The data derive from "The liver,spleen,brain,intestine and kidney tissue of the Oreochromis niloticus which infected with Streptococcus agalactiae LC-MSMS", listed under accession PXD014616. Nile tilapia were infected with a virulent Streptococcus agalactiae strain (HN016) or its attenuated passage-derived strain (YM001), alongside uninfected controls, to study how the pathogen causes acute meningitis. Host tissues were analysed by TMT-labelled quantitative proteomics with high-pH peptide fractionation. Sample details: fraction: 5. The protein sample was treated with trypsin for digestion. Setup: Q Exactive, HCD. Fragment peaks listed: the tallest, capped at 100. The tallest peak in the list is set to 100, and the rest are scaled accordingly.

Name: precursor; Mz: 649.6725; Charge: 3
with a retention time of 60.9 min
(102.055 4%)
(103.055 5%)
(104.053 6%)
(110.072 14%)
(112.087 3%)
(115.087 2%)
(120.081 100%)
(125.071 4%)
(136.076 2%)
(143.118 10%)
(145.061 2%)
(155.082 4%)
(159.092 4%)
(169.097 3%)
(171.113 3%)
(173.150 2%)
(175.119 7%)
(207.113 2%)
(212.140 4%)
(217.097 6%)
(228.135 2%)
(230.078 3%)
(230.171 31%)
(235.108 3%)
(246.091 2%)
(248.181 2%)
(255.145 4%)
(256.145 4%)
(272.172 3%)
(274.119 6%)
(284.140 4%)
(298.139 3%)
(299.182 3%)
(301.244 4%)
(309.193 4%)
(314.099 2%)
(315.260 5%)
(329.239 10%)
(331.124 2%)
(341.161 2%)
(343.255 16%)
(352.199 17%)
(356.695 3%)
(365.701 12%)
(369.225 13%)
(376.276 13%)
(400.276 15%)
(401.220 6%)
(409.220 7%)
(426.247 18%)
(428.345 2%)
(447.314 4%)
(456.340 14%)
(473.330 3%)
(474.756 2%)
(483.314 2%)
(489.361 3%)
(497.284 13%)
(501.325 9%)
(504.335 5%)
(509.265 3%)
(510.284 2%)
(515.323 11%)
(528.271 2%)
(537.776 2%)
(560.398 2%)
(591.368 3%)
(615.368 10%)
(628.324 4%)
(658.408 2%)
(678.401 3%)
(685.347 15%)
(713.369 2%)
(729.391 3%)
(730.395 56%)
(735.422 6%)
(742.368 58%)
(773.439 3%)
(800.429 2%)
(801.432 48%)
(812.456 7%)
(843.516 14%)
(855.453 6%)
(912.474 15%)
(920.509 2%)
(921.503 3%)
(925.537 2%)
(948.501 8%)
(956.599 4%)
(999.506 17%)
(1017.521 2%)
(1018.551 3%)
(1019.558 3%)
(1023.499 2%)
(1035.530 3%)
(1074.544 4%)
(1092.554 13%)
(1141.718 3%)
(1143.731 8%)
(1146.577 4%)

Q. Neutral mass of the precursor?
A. In daltons, 1945.996, from (m/z − 1.00728) × 3.

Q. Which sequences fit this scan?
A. [+229.1629]-VATNDAFSGIGGMAGPPR [almost certain, 99%]

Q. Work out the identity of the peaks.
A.
m/z 120.081: imm F
m/z 742.368: y8
m/z 730.395: b5
m/z 801.432: b6
m/z 230.171: tag ion
m/z 426.247: y4
m/z 999.506: y11
m/z 352.199: y3-NH3
m/z 685.347: y7
m/z 912.474: y10
m/z 400.276: b2
m/z 497.284: y5
m/z 369.225: y3
m/z 1092.554: b9
m/z 329.239: b1
m/z 143.118: internal GI-CO
m/z 615.368: b4
m/z 501.325: b3
m/z 948.501: b7
m/z 175.119: y1
m/z 409.220: y4-NH3
m/z 855.453: y9
m/z 217.097: internal FS-H2O
m/z 104.053: imm M
m/z 155.082: internal GP
m/z 1146.577: y12
m/z 255.145: y2-NH3
m/z 628.324: y6
m/z 301.244: a1
m/z 1074.544: b9-H2O
m/z 171.113: internal GI
m/z 1035.530: b8
m/z 230.078: internal ND
m/z 272.172: y2
m/z 773.439: a6
m/z 235.108: internal FS
m/z 473.330: a3
m/z 112.087: imm R-NH3
m/z 228.135: internal GIG
m/z 1017.521: b8-H2O
m/z 920.509: a7
m/z 246.091: internal GGM
m/z 207.113: internal FS-CO
m/z 331.124: internal TND
m/z 483.314: b3-H2O
m/z 145.061: internal SG
m/z 713.369: b5-NH3

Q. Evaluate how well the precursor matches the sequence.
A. Computed m/z 649.6700, giving +3.8 ppm error.

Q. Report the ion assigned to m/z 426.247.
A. The signal at m/z 426.247 corresponds to y4, namely the last 4 residues (GPPR), charge 1+.

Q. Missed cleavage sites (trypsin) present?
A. Missed sites: 0.

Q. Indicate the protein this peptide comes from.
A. Far upstream element (FUSE) binding protein 1 (FUBP1, I3KPU6), residues 69 to 86.